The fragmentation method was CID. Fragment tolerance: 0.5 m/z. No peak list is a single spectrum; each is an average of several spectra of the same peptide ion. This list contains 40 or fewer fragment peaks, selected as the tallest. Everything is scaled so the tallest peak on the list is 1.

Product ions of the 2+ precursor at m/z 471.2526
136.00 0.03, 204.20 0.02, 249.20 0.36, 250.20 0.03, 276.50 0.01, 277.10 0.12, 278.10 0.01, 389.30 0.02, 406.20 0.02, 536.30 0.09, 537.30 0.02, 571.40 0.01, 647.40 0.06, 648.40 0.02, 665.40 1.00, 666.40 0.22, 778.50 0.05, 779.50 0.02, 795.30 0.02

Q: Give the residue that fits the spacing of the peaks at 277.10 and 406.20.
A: Peak-to-peak difference 129.10; matches glutamate (E), residue mass 129.04.

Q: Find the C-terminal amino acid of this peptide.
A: K (lysine).

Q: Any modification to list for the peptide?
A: Modifications to report: none.

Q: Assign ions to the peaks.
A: 249.20 is a(2), 277.10 is b(2), 389.30 is y(3), 406.20 is b(3), 536.30 is y(4), 537.30 is y(4)+i, 647.40 is y(5)-H2O, 665.40 is y(5), 666.40 is b(5), 778.50 is y(6), 779.50 is y(6)+i

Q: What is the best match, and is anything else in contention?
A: YIEFIEK (firm)

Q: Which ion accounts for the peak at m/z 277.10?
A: m/z 277.10 is labelled b(2), which refers to the first 2 residues (YI), charge 1+.

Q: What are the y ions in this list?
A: y3, y4, y5 and y6.